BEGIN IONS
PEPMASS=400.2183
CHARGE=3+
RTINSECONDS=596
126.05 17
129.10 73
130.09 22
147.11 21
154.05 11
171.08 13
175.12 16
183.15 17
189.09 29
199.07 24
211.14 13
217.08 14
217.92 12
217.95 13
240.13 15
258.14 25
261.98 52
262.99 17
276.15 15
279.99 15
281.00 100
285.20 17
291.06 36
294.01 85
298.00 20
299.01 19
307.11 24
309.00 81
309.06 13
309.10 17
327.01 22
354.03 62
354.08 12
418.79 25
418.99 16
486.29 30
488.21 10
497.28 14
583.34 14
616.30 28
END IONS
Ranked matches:
1) SEDRKPPLEK (high)
Formula: C51H87N15O18 | Backbone bonds with an ion: 6 of 9 | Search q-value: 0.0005 | Measured neutral mass: 1197.633 Da
Fragment matches: 147.11 -> y1 | 276.15 -> y2 | 486.29 -> y4 | 583.34 -> y5 | 217.08 -> b2 | 488.21 -> b4 | 616.30 -> b5 | 129.10 -> y1-H2O | 130.09 -> y1-NH3 | 258.14 -> y2-H2O | 199.07 -> b2-H2O | 189.09 -> a2 | 497.28 -> internal DRKP

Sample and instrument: Proteins were proteolysed with trypsin. Instrument: Q Exactive (fragmentation by HCD).